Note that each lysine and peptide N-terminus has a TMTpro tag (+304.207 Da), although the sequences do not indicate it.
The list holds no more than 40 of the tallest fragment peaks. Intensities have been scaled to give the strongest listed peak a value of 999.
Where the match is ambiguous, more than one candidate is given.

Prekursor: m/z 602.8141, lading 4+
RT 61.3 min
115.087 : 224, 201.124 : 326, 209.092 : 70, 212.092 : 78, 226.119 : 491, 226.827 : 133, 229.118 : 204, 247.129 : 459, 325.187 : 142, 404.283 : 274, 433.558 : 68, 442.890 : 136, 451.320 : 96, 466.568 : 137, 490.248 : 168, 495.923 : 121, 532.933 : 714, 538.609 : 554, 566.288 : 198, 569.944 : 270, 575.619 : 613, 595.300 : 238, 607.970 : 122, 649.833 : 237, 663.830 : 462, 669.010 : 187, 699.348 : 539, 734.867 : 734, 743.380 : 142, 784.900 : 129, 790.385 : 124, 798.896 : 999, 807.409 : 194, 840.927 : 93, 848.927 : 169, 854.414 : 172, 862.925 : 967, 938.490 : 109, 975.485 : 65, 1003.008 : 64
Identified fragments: int(QP) 226.119; y2-H2O 229.118; y2 247.129; int(PQV) 325.187; b1 404.283; b9^3+ 442.890; b10^3+ 466.568; b11^3+ 490.248; b12^3+ 532.933; b13^3+ 575.619; b8^2+ 595.300; b14^3+ 607.970; b9^2+ 663.830; b10^2+ 699.348; b11^2+ 734.867; b12-NH3^2+ 790.385; b12^2+ 798.896; b13-NH3^2+ 854.414; b13^2+ 862.925; b6 938.490; b15^2+ 975.485
Candidate peptides:
#1 VYAGNEHNHAAQQPQVLDI (secure, 99%)
Calculated monoisotopic mass: 2407.2205 Da; Mass error: +2.8 ppm; Explained intensity: 70%; Residues whose order the peaks leave open: Y2-E6, H7-N8, V16-L17, D18-I19

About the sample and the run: Proteins were cut into peptides with trypsin. Mass spectrometer used: Orbitrap Fusion Lumos.